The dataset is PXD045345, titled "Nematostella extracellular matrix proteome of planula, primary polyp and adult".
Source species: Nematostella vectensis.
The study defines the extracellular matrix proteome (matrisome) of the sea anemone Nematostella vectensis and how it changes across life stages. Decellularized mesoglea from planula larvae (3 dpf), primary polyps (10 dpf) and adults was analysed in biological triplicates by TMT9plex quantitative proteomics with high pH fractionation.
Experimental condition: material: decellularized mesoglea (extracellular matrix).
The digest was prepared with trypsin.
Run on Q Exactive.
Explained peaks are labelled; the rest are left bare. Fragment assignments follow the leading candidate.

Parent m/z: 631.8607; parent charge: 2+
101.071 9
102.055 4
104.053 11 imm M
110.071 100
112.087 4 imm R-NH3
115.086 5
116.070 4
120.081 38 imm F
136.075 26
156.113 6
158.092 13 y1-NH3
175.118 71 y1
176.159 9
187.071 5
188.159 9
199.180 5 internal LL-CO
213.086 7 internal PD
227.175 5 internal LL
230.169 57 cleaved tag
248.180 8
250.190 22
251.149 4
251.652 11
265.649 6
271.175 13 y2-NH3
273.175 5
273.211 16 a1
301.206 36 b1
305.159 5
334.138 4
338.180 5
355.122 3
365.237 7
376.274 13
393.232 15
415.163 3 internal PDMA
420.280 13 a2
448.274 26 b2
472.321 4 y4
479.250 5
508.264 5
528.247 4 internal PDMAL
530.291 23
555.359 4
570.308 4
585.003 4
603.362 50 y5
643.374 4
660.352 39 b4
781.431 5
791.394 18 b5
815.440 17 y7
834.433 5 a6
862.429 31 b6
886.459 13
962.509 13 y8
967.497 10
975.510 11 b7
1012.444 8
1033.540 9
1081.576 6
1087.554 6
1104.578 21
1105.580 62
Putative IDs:
* [+229.1629]-AFPDMALLR [0.99]
Mods: a TMT 6/10/11-plex tag on the N-terminus
Theoretical neutral mass: 1261.7056 Da
Mass error: +1.0 ppm
Matched intensity: 52%
Protein's organism: Nematostella vectensis
Order taken from the database: P3-D4